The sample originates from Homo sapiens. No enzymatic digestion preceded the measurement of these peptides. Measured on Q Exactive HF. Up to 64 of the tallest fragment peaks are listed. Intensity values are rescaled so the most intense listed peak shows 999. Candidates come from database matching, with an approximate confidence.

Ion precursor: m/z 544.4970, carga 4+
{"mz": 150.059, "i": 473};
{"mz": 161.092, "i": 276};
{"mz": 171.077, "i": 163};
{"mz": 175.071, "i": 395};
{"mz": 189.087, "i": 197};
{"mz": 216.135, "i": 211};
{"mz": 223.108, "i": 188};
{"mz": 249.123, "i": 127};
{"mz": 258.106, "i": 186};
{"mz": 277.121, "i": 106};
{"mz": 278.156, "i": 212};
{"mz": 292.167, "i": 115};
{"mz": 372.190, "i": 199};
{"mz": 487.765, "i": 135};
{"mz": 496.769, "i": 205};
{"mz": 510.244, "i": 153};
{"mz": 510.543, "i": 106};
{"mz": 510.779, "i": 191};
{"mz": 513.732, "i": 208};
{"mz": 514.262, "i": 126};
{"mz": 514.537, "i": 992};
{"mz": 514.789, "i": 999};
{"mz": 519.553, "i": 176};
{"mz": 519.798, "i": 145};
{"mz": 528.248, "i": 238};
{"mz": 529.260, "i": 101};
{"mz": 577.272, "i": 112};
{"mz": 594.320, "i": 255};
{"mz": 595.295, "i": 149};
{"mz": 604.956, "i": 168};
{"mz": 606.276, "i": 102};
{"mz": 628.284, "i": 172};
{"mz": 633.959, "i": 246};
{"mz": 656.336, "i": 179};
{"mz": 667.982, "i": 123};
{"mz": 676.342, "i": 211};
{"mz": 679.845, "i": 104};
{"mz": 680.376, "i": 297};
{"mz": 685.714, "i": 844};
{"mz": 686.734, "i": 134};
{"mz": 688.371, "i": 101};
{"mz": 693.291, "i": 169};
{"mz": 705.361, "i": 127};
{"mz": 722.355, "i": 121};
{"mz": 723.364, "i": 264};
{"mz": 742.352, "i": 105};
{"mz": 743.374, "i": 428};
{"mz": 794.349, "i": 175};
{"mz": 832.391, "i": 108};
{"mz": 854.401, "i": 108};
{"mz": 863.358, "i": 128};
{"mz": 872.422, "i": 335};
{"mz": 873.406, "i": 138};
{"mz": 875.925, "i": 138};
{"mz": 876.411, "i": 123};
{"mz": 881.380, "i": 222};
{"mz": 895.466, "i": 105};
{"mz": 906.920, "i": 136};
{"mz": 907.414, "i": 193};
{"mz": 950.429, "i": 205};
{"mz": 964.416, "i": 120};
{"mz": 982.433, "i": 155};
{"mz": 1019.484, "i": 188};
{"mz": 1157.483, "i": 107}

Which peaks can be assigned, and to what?
150.059: y1, 278.156: y2, 528.248: y4, 656.336: y5, 743.374: y6, 372.190: y6(2+), 872.422: y7, 1019.484: y8, 510.244: y8(2+), 906.920: y15(2+), 604.956: y15(3+), 950.429: y16(2+), 633.959: y16(3+), 175.071: b2, 854.401: y7-H2O, 258.106: b3-H2O, 907.414: y15(2+) isotope

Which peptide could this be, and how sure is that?
SSTSYNRGDSTFESKSYKM
Reliability: 0.99

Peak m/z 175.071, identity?
The m/z 175.071 peak is b2, meaning the first 2 residues (SS), charge 1+.